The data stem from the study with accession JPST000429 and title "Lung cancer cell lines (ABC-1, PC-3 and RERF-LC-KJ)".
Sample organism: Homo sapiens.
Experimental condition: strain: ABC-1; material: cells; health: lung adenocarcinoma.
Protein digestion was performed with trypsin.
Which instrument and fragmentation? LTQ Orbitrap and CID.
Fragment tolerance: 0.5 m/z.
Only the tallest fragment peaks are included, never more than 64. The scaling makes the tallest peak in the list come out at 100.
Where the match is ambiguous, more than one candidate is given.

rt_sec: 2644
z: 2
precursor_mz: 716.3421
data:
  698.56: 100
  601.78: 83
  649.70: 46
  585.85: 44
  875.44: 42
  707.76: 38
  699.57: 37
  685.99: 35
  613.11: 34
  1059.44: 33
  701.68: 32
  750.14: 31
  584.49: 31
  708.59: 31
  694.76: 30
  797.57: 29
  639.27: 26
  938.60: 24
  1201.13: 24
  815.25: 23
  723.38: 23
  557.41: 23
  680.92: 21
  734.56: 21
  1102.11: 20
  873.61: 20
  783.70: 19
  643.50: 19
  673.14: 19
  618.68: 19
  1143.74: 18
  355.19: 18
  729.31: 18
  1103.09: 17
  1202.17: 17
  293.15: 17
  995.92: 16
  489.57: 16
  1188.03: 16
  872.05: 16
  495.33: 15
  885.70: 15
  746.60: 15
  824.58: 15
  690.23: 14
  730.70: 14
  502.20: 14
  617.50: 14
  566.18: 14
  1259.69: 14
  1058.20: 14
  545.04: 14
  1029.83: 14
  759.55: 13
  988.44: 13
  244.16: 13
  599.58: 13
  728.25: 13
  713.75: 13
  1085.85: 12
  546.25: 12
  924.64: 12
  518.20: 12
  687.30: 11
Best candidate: VMVNLEDEEEPK
Est. probability: 99%
Competing matches: -
Modifications: none | Chemical formula: C60H98N14O24S | Calculated mass: 1430.6599 Da | Precursor error: +6.8 ppm | Matched intensity: 18% | Source protein: Thioredoxin domain-containing protein 12 (TXNDC12, O95881) | Taxon: Homo sapiens | Observed mass: 1430.670 Da
Labelled peaks: 601.78: y10(2+), 875.44: y7, 685.99: b6, 1059.44: b9, 1102.11: y9, 1103.09: y9+i, 502.20: y4, 988.44: y8, 244.16: y2